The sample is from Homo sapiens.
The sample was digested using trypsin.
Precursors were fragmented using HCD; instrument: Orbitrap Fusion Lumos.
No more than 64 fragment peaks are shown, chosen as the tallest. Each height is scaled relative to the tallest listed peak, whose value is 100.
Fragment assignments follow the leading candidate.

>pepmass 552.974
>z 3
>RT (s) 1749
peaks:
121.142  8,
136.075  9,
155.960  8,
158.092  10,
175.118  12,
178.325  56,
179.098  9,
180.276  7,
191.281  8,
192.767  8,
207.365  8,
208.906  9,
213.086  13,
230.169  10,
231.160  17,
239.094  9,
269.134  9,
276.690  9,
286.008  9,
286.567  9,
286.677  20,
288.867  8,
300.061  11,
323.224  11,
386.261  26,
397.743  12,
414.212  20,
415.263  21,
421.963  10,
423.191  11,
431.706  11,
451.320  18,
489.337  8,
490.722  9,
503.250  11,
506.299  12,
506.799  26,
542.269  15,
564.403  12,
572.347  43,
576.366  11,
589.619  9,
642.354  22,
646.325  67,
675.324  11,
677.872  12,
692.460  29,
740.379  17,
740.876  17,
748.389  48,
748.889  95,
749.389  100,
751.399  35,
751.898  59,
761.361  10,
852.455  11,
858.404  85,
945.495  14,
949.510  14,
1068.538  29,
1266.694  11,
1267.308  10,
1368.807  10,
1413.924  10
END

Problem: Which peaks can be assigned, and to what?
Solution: 175.118 [y1], 646.325 [y7], 858.404 [y9], 1068.538 [y11], 231.160 [b1++], 506.299 [b6++], 642.354 [b9++], 677.872 [b10++], 158.092 [y1-NH3], 179.098 [y4-NH3++], 542.269 [y6-NH3], 572.347 [b2-NH3], 286.677 [b2-NH3++]

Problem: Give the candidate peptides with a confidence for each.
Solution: (+304.21)-RQPLPDSGQAAGR
Confidence in the match: very high, 99%
Lower-ranked matches: none found